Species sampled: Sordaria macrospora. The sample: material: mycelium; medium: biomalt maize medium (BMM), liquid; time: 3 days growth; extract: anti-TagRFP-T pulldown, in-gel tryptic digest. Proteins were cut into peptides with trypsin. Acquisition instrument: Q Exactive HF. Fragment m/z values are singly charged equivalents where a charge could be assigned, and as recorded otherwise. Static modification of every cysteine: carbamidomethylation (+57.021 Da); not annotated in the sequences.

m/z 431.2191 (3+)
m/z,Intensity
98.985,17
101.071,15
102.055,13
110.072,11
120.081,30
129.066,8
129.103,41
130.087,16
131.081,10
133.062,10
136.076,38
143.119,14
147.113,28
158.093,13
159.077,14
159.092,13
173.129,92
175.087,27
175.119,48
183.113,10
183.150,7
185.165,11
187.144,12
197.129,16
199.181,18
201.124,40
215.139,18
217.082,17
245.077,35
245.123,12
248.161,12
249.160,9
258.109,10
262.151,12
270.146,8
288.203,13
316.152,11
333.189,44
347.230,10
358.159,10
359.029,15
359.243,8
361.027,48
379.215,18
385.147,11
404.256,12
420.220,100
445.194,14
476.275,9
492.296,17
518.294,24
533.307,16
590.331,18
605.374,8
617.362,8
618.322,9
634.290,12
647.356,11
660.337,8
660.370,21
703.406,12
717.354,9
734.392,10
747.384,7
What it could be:
1. TVDELSNLSASR, near certain
Modifications: none; Formula: C52H90N16O22; Share of listed intensity explained: 37%; Taxon: Sordaria macrospora; Order not shown by the fragments: T1-V2, L5-S6
Fragment matches: y1 at 175.119; y2 at 262.151; y3 at 333.189; y4 at 420.220; y5 at 533.307; y6 at 647.356; b2 at 201.124; b3 at 316.152; b4 at 445.194; y1-NH3 at 158.093; y2-NH3 at 245.123; y7-NH3 at 717.354; b2-H2O at 183.113; a2 at 173.129; internal DEL at 358.159; immonium E at 102.055